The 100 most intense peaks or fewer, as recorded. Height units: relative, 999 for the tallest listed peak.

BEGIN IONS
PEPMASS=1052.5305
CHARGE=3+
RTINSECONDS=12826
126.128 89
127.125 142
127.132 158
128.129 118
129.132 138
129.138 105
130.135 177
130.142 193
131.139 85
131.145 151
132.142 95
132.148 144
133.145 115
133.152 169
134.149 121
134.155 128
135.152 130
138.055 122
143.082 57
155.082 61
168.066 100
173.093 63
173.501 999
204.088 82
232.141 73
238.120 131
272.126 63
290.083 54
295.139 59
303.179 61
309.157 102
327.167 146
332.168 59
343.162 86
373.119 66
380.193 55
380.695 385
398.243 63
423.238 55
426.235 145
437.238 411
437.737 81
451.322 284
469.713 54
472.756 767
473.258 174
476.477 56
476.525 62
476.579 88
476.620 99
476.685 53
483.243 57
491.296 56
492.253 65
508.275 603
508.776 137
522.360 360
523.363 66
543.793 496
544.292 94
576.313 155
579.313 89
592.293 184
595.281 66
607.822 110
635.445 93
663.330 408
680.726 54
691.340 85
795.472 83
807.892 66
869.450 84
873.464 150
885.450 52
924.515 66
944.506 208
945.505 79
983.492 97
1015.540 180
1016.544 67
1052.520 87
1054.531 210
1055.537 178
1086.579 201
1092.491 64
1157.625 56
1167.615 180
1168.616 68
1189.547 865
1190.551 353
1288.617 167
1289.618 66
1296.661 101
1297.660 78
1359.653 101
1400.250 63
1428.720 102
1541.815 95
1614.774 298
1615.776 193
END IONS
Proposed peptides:
1. (tmtpro)-DGDAPLAAAAGVDLPGTAVPSGQEDATTAGR (99%)
Mods: a TMTpro tag on the N-terminus
Elemental formula: C126[13C]7H216N36[15N]2O50
Theoretical neutral mass: 3154.5703 Da
Precursor mass error: -0.2 ppm
Matched intensity: 46%
From protein: Solute carrier family 12, member 2 (Slc12a2, E9QM38)
Location: 18-48
Taxon: Mus musculus
Neutral mass: 3154.570 Da
Assigned peaks:
* 126.128 = reporter
* 127.125 = reporter
* 127.132 = reporter
* 128.129 = reporter
* 129.132 = reporter
* 129.138 = reporter
* 130.135 = reporter
* 130.142 = reporter
* 131.139 = reporter
* 131.145 = reporter
* 132.142 = reporter
* 132.148 = reporter
* 133.145 = reporter
* 133.152 = reporter
* 134.149 = reporter
* 134.155 = reporter
* 135.152 = reporter
* 232.141 = y2
* 272.126 = internal-GVD
* 303.179 = y3
* 327.167 = internal-PGTA
* 343.162 = internal-AGVD
* 426.235 = internal-PGTAV
* 576.313 = y6
* 592.293 = b3
* 595.281 = y12^2+
* 663.330 = b4
* 691.340 = y7
* 807.892 = y17^2+
* 873.464 = b6
* 944.506 = b7
* 945.505 = b7 isotope
* 1015.540 = b8
* 1016.544 = b8 isotope
* 1086.579 = b9
* 1092.491 = y11
* 1157.625 = b10
* 1189.547 = y12
* 1190.551 = y12 isotope
* 1288.617 = y13
* 1289.618 = y13 isotope
* 1359.653 = y14
* 1428.720 = b13
* 1541.815 = b14
* 1614.774 = y17
* 1615.776 = y17 isotope

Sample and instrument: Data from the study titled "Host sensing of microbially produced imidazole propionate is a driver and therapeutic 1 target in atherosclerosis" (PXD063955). Species of origin: Mus musculus. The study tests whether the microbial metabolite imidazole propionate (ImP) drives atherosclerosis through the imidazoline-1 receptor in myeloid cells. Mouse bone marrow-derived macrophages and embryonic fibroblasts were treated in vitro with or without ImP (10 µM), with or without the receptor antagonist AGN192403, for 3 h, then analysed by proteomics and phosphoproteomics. The protease used was trypsin. Fragment spectra were generated by HCD and measured on Orbitrap Fusion.